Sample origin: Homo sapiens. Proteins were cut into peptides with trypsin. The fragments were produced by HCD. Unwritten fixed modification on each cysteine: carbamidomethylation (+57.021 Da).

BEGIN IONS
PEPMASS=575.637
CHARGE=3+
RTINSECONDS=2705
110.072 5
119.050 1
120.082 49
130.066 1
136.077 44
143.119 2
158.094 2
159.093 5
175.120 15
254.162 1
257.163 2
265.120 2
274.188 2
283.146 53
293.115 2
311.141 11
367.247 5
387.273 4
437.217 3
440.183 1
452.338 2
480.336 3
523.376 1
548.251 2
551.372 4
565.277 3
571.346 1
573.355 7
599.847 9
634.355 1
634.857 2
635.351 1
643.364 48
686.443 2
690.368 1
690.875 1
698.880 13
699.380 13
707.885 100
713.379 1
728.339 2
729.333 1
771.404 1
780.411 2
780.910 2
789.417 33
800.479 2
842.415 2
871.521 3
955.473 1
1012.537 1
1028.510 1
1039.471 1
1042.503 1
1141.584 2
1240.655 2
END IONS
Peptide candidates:
1. FYESGNRANIWLVR: 0.99
Calculated mass: 1723.8794 Da; Intensity explained: 88%; Bonds covered: 11 of 13; Observed mass: 1723.889 Da
Labelled peaks: {"imm F": 120.082, "imm Y": 136.077, "y1-NH3": 158.094, "imm W": 159.093, "y1": 175.120, "y2-NH3": 257.163, "YE-CO internal": 265.120, "y2": 274.188, "a2": 283.146, "YE internal": 293.115, "b2": 311.141, "y3": 387.273, "b3": 440.183, "y4": 573.355, "y10++": 599.847, "y11-H2O++": 634.355, "y11++": 643.364, "y5": 686.443, "y12-H2O++": 698.880, "y12-H2O++ isotope": 699.380, "y12++": 707.885, "y13-H2O++": 780.411, "y13-NH3++": 780.910, "y13++": 789.417, "y6": 800.479, "y7": 871.521, "b9": 1039.471}